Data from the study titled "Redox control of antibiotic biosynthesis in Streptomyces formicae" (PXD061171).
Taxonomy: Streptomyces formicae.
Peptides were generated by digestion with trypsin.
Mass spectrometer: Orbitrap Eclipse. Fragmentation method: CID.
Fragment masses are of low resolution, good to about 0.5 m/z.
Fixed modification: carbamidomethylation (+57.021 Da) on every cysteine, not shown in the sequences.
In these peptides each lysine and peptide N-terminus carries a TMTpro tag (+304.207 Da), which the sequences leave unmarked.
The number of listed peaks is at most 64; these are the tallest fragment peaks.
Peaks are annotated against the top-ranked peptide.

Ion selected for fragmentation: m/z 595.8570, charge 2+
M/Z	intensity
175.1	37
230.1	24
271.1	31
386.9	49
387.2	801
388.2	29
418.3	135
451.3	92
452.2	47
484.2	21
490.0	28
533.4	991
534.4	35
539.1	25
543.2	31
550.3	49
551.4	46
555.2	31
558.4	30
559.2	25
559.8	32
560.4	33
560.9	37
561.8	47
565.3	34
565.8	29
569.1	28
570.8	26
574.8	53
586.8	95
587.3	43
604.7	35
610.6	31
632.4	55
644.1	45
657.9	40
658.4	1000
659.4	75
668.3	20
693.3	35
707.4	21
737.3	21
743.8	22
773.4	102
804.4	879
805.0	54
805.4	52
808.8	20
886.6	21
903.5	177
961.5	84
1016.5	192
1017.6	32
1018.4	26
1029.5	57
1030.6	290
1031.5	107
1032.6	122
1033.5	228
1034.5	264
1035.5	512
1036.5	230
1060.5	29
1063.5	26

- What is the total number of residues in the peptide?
  8 residues in total.

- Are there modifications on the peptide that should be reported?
  No, nothing to report.

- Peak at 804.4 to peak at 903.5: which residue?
  The peaks are 99.1 apart, matching valine (V) with residue mass 99.1.

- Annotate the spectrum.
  {"y6": 658.4, "b2": 533.4, "b5": 804.4, "y3": 387.2, "b7": 1016.5, "b6": 903.5, "b1": 418.3, "y7": 773.4, "p-H2O++": 586.8, "y6 isotope": 659.4, "b3": 632.4, "y1": 175.1, "b2 isotope": 534.4, "b7 isotope": 1017.6, "y3 isotope": 388.2, "y4-H2O": 484.2}

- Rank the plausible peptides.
  * IDVGDVLR (prob. 0.99)

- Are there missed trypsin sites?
  None present.

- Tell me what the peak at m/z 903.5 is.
  m/z 903.5 is labelled b6, which refers to the first 6 residues (IDVGDV), charge 1+.